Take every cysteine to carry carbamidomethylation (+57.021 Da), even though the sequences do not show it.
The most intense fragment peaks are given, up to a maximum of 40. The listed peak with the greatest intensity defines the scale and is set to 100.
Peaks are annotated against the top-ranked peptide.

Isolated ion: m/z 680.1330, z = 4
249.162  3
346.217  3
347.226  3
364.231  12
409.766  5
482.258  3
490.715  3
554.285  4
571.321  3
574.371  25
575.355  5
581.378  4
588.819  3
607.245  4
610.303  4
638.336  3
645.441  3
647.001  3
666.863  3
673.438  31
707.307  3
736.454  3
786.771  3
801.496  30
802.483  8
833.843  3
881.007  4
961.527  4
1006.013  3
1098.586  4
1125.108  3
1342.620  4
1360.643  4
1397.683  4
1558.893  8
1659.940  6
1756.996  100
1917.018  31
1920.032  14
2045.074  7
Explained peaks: b3 = 364.231, b5 = 574.371, y5 = 581.378, a6 = 645.441, y11(2+) = 666.863, b6 = 673.438, b7 = 801.496, b8 = 961.527, y13 = 1558.893, y14 = 1659.940, y15 = 1756.996, y16 = 1917.018, y17 = 2045.074
Call: HLLPLVQCPTLIVHGEK[+86.0368]DPLVPR (0.30) or none of these (0.70)

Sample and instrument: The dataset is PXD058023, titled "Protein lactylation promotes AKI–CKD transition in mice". Species sampled: Mus musculus. The sample: material: kidney. The peptides come from proteins digested with trypsin. MS instrument: timsTOF Pro. Charge deconvolution was applied to those fragments whose charge was readable.